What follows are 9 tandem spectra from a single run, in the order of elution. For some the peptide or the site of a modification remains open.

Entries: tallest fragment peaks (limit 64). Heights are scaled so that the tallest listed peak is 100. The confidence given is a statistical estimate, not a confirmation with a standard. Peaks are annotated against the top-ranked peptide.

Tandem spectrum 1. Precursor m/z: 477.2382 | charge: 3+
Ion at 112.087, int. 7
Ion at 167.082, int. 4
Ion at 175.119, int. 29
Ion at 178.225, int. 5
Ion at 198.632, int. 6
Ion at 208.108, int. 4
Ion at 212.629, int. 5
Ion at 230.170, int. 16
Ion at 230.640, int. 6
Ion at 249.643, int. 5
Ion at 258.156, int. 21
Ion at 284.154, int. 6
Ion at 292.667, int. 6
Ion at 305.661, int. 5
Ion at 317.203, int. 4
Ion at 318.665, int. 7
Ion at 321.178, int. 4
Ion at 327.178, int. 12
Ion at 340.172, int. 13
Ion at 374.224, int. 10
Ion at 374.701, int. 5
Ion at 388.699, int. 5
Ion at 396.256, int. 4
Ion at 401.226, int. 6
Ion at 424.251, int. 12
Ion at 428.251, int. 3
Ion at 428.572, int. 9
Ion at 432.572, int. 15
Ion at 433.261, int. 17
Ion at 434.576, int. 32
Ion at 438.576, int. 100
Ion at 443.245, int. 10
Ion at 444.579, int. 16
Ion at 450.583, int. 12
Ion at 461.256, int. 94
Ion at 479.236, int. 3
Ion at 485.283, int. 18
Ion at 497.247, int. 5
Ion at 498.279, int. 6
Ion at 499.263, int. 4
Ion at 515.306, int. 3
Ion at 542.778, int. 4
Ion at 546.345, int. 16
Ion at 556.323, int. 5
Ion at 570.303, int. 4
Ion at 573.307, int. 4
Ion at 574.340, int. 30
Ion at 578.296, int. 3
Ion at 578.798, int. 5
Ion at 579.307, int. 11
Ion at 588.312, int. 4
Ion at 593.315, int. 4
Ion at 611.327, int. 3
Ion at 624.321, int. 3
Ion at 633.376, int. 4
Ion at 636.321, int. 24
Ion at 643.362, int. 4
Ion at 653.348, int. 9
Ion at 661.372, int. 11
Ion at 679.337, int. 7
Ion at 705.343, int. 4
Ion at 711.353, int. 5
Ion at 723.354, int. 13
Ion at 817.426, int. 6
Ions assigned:
R-NH3 immonium: 112.087
y1: 175.119
cleaved tag: 230.170
y4-NH3 2+: 249.643
y4 2+: 258.156
y5-H3PO4 2+: 292.667
b1: 317.203
b2: 374.224
y3-NH3: 401.226
a3: 433.261
b3-H2O: 443.245
p-H3PO4 3+: 444.579
b3: 461.256
y4-NH3: 498.279
y4: 515.306
a4: 546.345
b4: 574.340
b10-H3PO4 2+: 579.307
a5: 633.376
b5-H2O: 643.362
b5: 661.372
b7-H3PO4: 817.426
Best match: (tmt)-SGSISSS(ph)PSRR [0.95]
Mods: a TMT 6/10/11-plex tag on the N-terminus and phosphorylation on S7
Error: +0.2 ppm
Taxon: Mus musculus

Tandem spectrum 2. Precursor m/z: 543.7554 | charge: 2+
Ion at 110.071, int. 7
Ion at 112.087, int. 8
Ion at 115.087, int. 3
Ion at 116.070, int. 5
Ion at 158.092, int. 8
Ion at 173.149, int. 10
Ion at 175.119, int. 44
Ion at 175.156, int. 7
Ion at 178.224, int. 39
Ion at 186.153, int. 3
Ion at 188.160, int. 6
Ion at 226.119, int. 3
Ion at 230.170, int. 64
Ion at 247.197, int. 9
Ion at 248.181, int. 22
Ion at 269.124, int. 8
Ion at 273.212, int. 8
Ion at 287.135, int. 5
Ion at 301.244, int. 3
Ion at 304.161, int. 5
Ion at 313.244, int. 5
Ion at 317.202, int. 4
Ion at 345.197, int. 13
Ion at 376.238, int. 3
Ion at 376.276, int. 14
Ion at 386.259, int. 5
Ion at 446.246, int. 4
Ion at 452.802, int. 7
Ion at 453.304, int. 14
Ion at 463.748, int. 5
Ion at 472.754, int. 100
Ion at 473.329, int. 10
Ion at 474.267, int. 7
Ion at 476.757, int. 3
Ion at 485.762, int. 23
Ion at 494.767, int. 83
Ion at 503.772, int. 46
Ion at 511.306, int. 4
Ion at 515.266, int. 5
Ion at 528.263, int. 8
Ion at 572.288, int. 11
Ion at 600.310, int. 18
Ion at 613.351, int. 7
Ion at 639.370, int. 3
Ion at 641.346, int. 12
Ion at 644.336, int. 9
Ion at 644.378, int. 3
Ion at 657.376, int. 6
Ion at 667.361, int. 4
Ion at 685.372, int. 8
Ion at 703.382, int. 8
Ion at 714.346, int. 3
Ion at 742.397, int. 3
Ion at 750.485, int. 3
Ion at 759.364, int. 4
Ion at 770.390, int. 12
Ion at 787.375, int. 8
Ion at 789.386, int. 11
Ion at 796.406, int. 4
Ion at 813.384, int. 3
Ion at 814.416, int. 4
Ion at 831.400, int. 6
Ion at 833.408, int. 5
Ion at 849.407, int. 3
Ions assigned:
R-NH3 immonium: 112.087
y1-NH3: 158.092
y1: 175.119
cleaved tag: 230.170
y2-NH3: 287.135
y2: 304.161
a1: 317.202
b1: 345.197
b2: 446.246
y4: 474.267
p-H3PO4 2+: 494.767
b3-H3PO4: 515.266
b4-H3PO4: 572.288
y6-H3PO4: 644.336
b5-H3PO4: 685.372
b6-H3PO4: 814.416
Best match: (tmt)-DTS(ph)GLER [0.98]
Mods: a TMT 6/10/11-plex tag on the N-terminus and phosphorylation on S3
Error: +0.5 ppm
Taxon: Mus musculus

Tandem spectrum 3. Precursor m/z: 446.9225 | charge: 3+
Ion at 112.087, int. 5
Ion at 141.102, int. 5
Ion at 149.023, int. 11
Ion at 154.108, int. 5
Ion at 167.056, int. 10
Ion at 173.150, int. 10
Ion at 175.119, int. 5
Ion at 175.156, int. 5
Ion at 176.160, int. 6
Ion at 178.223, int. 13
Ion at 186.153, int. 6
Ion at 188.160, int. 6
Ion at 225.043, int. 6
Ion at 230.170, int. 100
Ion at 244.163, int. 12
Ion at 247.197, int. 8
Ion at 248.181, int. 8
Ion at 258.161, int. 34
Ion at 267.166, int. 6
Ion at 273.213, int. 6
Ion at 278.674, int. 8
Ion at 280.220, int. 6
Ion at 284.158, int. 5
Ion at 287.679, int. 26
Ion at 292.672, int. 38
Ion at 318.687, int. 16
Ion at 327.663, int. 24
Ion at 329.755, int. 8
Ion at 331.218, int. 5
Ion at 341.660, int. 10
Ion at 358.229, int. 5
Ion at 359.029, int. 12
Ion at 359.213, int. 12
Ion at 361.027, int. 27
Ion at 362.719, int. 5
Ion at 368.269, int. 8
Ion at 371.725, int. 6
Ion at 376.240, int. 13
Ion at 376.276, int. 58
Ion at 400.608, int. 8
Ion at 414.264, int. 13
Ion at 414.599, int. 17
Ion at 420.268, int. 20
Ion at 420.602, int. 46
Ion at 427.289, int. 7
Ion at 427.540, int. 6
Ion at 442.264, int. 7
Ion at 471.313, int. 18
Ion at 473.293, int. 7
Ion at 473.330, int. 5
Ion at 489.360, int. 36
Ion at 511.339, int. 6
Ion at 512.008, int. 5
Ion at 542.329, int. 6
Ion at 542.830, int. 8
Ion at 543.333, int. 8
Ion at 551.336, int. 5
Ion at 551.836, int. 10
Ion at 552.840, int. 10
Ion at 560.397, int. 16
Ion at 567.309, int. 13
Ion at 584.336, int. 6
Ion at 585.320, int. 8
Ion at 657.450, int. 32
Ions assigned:
R-NH3 immonium: 112.087
cleaved tag: 230.170
b2 2+: 258.161
b3-H3PO4 2+: 292.672
a1: 331.218
b3 2+: 341.660
b1: 359.213
y1: 376.276
p-H3PO4 3+: 414.264
p-H3PO4 3+ isotope: 414.599
y2: 489.360
y3: 560.397
b3-H3PO4: 584.336
y4: 657.450
Best match: (tmt)-ERS(ph)PALK(tmt) [0.99]
Mods: a TMT 6/10/11-plex tag on the N-terminus, phosphorylation on S3 and a TMT 6/10/11-plex tag on K7
Error: -1.3 ppm
Taxon: Mus musculus

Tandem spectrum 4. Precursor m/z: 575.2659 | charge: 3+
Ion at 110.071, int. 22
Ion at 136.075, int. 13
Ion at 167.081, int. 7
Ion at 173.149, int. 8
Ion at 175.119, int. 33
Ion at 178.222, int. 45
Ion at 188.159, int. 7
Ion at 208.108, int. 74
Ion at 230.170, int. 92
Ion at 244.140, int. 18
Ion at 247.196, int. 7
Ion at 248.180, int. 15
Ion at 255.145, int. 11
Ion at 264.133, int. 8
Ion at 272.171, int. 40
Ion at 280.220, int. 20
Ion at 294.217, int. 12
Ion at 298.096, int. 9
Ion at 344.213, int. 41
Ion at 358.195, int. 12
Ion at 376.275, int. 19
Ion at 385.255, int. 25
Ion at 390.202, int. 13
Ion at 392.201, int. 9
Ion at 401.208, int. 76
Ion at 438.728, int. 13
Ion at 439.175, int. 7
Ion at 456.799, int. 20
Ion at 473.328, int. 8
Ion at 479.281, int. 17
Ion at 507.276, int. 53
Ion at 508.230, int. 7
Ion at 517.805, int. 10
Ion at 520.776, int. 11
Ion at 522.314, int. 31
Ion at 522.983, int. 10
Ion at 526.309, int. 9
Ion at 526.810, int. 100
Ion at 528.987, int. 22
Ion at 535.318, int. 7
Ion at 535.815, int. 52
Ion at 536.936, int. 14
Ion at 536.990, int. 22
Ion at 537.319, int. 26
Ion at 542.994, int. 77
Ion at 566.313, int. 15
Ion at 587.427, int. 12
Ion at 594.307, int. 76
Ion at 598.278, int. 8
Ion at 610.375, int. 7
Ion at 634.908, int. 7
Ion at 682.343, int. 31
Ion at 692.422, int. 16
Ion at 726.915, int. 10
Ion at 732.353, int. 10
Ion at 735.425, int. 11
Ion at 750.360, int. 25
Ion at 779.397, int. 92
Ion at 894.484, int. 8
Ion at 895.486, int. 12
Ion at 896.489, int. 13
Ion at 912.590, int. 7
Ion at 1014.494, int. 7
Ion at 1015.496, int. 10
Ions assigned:
H immonium: 110.071
Y immonium: 136.075
y1: 175.119
cleaved tag: 230.170
y2-NH3: 255.145
y2: 272.171
b1: 344.213
y3: 385.255
y6 2+: 390.202
y7 2+: 438.728
a2: 479.281
b2: 507.276
int(PC(cam)HL): 508.230
y4: 522.314
a3: 566.313
b3: 594.307
y5: 682.343
b5-H3PO4: 750.360
y6: 779.397
Best match: (tmt)-NYSSS(ph)PPC(cam)HLPR [0.85] / (tmt)-NYSS(ph)SPPC(cam)HLPR [0.10]
Mods: a TMT 6/10/11-plex tag on the N-terminus, phosphorylation on S5 and carbamidomethylation on C8
Error: +0.4 ppm
Taxon: Mus musculus

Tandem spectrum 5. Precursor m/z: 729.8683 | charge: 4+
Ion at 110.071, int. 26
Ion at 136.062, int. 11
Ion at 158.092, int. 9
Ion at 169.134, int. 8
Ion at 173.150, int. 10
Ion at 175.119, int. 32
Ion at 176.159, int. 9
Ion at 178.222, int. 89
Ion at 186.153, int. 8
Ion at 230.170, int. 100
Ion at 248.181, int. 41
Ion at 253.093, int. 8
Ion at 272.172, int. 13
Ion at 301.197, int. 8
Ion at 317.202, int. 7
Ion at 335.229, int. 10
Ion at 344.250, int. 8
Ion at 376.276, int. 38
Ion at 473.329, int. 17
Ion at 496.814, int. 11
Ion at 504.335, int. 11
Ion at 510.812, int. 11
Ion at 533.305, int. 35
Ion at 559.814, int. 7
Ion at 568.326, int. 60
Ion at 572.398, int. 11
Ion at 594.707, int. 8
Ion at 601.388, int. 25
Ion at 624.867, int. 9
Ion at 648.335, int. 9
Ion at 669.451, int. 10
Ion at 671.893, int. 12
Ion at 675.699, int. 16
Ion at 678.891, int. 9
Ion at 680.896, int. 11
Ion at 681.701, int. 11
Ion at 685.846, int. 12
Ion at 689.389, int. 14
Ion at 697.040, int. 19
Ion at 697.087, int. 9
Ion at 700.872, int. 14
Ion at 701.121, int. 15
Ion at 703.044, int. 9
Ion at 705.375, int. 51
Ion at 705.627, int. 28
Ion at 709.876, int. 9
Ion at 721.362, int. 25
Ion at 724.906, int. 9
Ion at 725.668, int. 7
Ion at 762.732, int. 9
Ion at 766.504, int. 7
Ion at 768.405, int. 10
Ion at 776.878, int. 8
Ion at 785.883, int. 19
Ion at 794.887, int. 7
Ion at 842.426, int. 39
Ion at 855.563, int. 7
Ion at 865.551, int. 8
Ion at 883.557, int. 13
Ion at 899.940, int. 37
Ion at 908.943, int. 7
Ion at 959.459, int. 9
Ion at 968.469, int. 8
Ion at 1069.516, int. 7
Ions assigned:
H immonium: 110.071
y1-NH3: 158.092
y1: 175.119
cleaved tag: 230.170
b7 2+: 510.812
y5: 533.305
b8-NH3 2+: 559.814
b8 2+: 568.326
b9 2+: 624.867
y6: 648.335
y13-H3PO4 2+: 685.846
b10 2+: 689.389
p-H3PO4 4+: 705.375
p-H3PO4 4+ isotope: 705.627
y14-H3PO4 2+: 721.362
b11 2+: 724.906
y15-H3PO4 2+: 785.883
y16-H3PO4 2+: 842.426
a6: 855.563
b6-H2O: 865.551
b6: 883.557
y17-H3PO4 2+: 899.940
y9-H3PO4: 959.459
y18-H3PO4 2+: 968.469
y20-H3PO4 2+: 1069.516
Best match: (tmt)-RPVVTTHDLEAPSRANS(ph)QDSLASR [0.70] / (tmt)-RPVVTTHDLEAPS(ph)RANSQDSLASR [0.15]
Taxon: Mus musculus

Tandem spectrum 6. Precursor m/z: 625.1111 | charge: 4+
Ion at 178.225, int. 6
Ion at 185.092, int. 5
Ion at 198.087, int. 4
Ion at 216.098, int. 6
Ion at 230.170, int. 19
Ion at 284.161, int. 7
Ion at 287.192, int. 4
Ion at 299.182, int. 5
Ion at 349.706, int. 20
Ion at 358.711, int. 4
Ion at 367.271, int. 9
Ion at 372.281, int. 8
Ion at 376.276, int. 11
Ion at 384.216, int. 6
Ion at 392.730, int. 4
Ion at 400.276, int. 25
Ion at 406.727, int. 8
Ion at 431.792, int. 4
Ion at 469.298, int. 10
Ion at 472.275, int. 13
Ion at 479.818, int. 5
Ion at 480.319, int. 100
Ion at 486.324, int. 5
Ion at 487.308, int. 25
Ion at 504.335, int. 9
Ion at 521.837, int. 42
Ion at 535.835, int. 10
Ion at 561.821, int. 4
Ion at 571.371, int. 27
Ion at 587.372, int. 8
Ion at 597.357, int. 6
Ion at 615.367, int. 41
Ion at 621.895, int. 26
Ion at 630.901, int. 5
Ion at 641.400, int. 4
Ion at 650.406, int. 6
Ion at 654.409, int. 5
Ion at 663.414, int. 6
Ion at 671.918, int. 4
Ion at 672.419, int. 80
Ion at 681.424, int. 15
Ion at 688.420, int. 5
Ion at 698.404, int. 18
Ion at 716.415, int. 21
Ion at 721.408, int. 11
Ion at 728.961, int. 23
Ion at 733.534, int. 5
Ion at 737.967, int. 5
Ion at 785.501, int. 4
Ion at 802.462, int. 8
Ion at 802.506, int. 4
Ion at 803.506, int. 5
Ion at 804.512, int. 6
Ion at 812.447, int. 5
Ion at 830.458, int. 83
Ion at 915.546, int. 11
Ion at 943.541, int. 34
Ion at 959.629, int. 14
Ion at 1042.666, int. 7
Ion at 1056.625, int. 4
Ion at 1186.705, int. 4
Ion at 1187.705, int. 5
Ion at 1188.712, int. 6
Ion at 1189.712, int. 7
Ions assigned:
int(SQ-H2O): 198.087
int(SQ): 216.098
cleaved tag: 230.170
b1: 287.192
y2 2+: 367.271
a2: 372.281
y1: 376.276
b2: 400.276
y3 2+: 431.792
b3-H2O: 469.298
y4 2+: 480.319
b3: 487.308
y5-H3PO4 2+: 521.837
y5-H2O 2+: 561.821
y6-H3PO4 2+: 571.371
a4: 587.372
b4-H2O: 597.357
b4: 615.367
y7-H3PO4 2+: 621.895
y8-H3PO4 2+: 672.419
a5: 688.420
b5-H2O: 698.404
b5: 716.415
y8 2+: 721.408
y9-H3PO4 2+: 728.961
y2: 733.534
y10-H3PO4 2+: 785.501
a6: 802.462
b6-H2O: 812.447
b6: 830.458
a7: 915.546
b7: 943.541
y4: 959.629
y5-H3PO4: 1042.666
b8: 1056.625
Best match: (tmt)-GISQTNLITTVT(ph)PEK(tmt)K(tmt) [0.99]
Mods: a TMT 6/10/11-plex tag on the N-terminus, phosphorylation on T12, a TMT 6/10/11-plex tag on K15 and a TMT 6/10/11-plex tag on K16
Error: -0.8 ppm

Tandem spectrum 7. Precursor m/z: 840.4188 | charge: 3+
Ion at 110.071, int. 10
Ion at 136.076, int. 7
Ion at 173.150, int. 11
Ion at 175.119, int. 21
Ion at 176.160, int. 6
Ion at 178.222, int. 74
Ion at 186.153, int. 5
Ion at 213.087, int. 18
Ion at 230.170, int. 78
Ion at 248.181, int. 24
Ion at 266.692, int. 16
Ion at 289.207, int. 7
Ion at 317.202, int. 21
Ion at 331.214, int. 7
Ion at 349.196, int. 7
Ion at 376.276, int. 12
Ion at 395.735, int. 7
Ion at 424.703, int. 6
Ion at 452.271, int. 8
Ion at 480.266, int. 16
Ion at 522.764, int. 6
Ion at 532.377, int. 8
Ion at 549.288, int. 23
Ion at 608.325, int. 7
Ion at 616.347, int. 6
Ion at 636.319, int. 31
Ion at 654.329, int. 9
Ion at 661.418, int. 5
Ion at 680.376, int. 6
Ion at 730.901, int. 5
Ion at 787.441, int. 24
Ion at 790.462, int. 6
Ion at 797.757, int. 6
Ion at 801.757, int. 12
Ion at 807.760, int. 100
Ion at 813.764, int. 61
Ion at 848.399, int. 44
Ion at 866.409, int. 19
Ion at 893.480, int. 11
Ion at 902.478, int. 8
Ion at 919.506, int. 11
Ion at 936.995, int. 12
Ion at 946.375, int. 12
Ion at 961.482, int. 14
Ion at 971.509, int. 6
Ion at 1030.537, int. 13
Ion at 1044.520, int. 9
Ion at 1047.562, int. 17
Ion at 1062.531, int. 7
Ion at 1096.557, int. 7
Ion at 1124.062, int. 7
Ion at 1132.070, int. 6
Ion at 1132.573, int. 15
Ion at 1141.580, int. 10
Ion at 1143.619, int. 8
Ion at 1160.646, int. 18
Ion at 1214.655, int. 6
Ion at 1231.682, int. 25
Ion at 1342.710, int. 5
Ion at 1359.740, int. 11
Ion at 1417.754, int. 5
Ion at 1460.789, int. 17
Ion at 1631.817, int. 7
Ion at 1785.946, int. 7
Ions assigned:
Y immonium: 136.076
y1: 175.119
int(PD): 213.087
cleaved tag: 230.170
y2 2+: 266.692
a1: 289.207
b1: 317.202
y3 2+: 331.214
y4 2+: 395.735
a2: 452.271
b2: 480.266
y2: 532.377
b3-H3PO4: 549.288
y8 2+: 616.347
b4-H3PO4: 636.319
y3: 661.418
y9 2+: 680.376
y10 2+: 730.901
y11 2+: 787.441
y4: 790.462
p-H3PO4 3+: 807.760
b6-H3PO4: 848.399
y13 2+: 893.480
y5-NH3: 902.478
y5: 919.506
y14 2+: 936.995
b6: 946.375
b7-H3PO4: 961.482
y15-H3PO4 2+: 971.509
y6-NH3: 1030.537
y6: 1047.562
b8-H3PO4: 1062.531
y7-NH3: 1143.619
y7: 1160.646
y8-NH3: 1214.655
y8: 1231.682
y9-NH3: 1342.710
y9: 1359.740
y10: 1460.789
b13-H3PO4: 1631.817
y13: 1785.946
Best match: (tmt)-SYS(ph)SPDITQALQEEEK(tmt)R [0.80] / (tmt)-SYSS(ph)PDITQALQEEEK(tmt)R [0.20]
Taxon: Mus musculus

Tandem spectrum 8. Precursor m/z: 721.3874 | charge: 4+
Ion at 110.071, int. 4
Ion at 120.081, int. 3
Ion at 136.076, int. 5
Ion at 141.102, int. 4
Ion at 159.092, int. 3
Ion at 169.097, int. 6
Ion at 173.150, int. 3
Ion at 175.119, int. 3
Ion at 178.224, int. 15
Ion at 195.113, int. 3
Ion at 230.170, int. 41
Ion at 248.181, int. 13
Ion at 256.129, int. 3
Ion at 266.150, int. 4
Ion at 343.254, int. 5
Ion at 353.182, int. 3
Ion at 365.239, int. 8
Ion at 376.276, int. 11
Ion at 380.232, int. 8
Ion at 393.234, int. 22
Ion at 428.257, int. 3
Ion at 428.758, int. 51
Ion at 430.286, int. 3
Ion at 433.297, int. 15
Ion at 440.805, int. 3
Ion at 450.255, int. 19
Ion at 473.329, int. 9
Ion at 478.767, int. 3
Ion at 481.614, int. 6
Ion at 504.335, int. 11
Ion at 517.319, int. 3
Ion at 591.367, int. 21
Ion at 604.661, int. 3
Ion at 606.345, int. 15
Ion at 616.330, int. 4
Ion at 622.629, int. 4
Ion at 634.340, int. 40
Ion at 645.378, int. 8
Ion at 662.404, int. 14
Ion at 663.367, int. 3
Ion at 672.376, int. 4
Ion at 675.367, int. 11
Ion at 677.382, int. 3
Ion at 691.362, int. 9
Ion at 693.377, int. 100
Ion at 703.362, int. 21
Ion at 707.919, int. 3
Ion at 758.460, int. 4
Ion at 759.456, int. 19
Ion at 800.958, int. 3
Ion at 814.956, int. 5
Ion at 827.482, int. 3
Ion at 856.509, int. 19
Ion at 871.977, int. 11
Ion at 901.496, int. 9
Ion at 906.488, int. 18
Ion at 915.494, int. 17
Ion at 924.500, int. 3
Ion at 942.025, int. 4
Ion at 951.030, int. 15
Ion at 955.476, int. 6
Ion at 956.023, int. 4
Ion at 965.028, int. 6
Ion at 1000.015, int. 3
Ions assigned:
W immonium: 159.092
cleaved tag: 230.170
int(PAS): 256.129
int(PPA): 266.150
b1: 343.254
int(PPAS): 353.182
y1: 376.276
y6 2+: 380.232
y7 2+: 428.758
b2: 430.286
y2: 433.297
y3: 504.335
b3: 517.319
y4: 591.367
b4: 645.378
y5: 662.404
b5: 758.460
y6: 759.456
b10-H3PO4 2+: 814.956
b6-H3PO4: 827.482
y7: 856.509
b11-H3PO4 2+: 871.977
b12-H3PO4 2+: 915.494
b12-H2O 2+: 955.476
b13-H3PO4 2+: 965.028
Best match: (tmt)-LSSQLS(ph)EEK(tmt)WNSVPPASAGK(tmt) [0.98]
Mods: a TMT 6/10/11-plex tag on the N-terminus, phosphorylation on S6, a TMT 6/10/11-plex tag on K9 and a TMT 6/10/11-plex tag on K20
Error: +0.3 ppm
Taxon: Mus musculus

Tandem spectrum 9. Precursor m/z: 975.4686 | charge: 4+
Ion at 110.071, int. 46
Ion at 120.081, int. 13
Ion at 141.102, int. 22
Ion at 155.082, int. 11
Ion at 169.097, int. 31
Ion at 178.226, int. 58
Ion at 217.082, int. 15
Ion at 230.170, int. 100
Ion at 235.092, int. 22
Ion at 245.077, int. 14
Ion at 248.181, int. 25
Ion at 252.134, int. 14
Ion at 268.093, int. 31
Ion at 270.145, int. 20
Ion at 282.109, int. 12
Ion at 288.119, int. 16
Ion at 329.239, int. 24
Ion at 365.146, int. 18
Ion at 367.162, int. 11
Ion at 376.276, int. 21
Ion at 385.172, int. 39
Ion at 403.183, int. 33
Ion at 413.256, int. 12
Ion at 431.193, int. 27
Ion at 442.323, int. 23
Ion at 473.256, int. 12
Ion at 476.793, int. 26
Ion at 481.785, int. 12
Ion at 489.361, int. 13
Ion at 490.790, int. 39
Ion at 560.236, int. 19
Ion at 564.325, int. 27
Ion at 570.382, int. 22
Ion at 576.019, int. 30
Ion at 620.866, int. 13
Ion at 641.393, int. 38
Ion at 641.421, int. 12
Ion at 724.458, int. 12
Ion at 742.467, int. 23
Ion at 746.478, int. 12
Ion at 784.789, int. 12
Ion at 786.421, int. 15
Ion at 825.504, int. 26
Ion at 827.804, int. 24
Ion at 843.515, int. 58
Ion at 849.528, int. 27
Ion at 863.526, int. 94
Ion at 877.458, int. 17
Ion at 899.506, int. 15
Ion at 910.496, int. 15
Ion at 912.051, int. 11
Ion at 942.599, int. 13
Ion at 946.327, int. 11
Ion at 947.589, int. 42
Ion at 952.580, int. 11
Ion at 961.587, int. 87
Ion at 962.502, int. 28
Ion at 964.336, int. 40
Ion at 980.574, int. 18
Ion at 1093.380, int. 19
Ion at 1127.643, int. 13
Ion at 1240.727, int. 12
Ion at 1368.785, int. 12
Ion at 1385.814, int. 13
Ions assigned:
H immonium: 110.071
F immonium: 120.081
int(PA-CO): 141.102
int(PG): 155.082
int(PA): 169.097
y2-H2O: 217.082
cleaved tag: 230.170
y2: 235.092
int(ED): 245.077
int(PAT-H2O): 252.134
int(PAT): 270.145
y3-H2O: 288.119
b1: 329.239
y4-H2O: 385.172
y4: 403.183
int(PGFE): 431.193
b2: 442.323
b7-H2O 2+: 481.785
b7 2+: 490.790
int(PGFEE): 560.236
b8 2+: 564.325
b3: 570.382
b11 3+: 576.019
b9 2+: 620.866
b13 3+: 641.393
b4: 641.421
b5-H2O: 724.458
b5: 742.467
int(FLQK(tmt)): 746.478
b17 3+: 784.789
b6-H2O: 825.504
b18 3+: 827.804
b6: 843.515
b11 2+: 863.526
b12 2+: 912.051
b13-H2O 2+: 952.580
b13 2+: 961.587
b21 3+: 962.502
b7: 980.574
b8: 1127.643
b9: 1240.727
b10: 1368.785
Best match: (tmt)-VIQATTHFLQK(tmt)PVPGFEEC(cam)EDEVTS(ph)DPATD [0.65] / (tmt)-VIQATTHFLQK(tmt)PVPGFEEC(cam)EDEVT(ph)SDPATD [0.30]
Taxon: Mus musculus

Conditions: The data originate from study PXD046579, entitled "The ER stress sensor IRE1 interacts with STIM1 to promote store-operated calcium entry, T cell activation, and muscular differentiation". Species of origin: Mus musculus. The proteins were cleaved with trypsin. Measured on Orbitrap Fusion Lumos (HCD).